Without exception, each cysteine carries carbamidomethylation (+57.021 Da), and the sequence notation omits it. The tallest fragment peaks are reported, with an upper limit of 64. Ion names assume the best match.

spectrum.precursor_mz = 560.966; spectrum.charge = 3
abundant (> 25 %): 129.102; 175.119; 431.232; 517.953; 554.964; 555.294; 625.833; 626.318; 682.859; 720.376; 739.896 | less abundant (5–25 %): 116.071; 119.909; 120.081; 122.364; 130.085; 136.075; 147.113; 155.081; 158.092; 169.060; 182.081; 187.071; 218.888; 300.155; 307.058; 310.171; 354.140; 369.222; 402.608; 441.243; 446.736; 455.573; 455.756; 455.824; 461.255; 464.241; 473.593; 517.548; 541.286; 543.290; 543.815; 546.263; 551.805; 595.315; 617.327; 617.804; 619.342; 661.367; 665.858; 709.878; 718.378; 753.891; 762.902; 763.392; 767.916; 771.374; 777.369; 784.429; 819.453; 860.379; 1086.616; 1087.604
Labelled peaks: [(158.092, "y_1-NH3"), (169.060, "b_2-H2O"), (175.119, "y_1"), (187.071, "b_2"), (300.155, "b_3"), (431.232, "y_4"), (461.255, "y_12+++"), (464.241, "y_8++"), (517.953, "y_14+++"), (546.263, "y_5"), (554.964, "p-H2O+++"), (555.294, "p-NH3+++"), (625.833, "b_11++"), (626.318, "y_11-NH3++"), (682.859, "y_12-NH3++"), (718.378, "b_13++"), (753.891, "b_14++"), (767.916, "y_14-NH3++"), (771.374, "y_7")]
Call: EGLLGQRRPQDGQAR, very high, 99%
Intensity explained: 52%
Cleavages seen: 9 of 14
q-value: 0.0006
Observed mass: 1679.876 Da
Order taken from the database: L4-R7, P9-Q10, G12-Q13

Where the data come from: The study covers Homo sapiens and Mus musculus. The sample was digested using trypsin. Note that the instrument was Q Exactive.